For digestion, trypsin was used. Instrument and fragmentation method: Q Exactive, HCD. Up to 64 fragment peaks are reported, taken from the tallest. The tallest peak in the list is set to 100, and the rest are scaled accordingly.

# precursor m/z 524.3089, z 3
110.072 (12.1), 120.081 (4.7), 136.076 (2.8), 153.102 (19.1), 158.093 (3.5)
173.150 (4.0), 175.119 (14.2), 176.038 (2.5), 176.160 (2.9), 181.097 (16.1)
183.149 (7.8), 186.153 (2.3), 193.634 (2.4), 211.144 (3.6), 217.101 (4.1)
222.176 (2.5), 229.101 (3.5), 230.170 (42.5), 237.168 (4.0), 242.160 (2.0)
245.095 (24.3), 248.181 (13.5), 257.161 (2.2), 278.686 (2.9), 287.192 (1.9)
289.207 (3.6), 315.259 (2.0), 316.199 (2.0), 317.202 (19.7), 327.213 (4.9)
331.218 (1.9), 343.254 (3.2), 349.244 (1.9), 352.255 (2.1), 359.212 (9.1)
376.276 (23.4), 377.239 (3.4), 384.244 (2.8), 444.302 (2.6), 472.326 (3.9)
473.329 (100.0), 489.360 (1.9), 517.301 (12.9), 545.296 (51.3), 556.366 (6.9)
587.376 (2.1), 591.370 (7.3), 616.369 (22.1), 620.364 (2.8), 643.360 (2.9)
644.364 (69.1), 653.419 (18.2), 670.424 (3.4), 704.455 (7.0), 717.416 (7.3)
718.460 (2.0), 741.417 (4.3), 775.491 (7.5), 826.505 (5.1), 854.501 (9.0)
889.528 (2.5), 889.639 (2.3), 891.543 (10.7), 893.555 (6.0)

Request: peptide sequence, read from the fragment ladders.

For precursor m/z 524.3089 and charge 3+: neutral mass 1569.905 Da.

The y series is read from the C-terminus and starts from water plus a proton (19.018):
y1 376.276: +357.258 = K(+229.16)
y2 473.329: +97.053 = P
y3 620.364: +147.035 = M(+15.99)
y4 717.416: +97.052 = P
What is left from the last y ion to MH+: 853.50 = a stretch that the mass alone does not identify

b ladder, read from the N-terminal end, beginning with a proton (1.007):
b1 317.202: +316.195 = S with the terminal +229.16
b3 545.296: +228.094 = possibly D + L/I, or E + V, or M + P, or N + N (order not shown)
b4 644.364: +99.068 = V
b5 741.417: +97.053 = P
b6 854.501: +113.084 = L/I

Combined: (tmt)-S[228.094 Da]VPLPM(ox)PK(tmt). These steps give only the mass of each gap. L is written for L/I.

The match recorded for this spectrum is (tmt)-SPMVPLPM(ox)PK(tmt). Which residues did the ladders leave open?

PM accounts for the 228.094 gap (calc. 228.093).
The whole peptide comes to 1569.903 Da, against 1569.905 measured.

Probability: 99%
Fragment ions:
183.15: internal PL-CO
211.14: internal PL
217.10: internal PM(ox)-CO
229.10: internal PM
230.17: cleaved tag
237.17: y2(2+)
245.10: internal PM(ox)
289.21: a1
317.20: b1
327.21: y4-CH4SO(2+)
359.21: y4(2+)
376.28: y1
473.33: y2
517.30: a3
545.30: b3
556.37: y3-CH4SO
616.37: a4
620.36: y3
644.36: b4
653.42: y4-CH4SO
717.42: y4
741.42: b5
826.51: a6
854.50: b6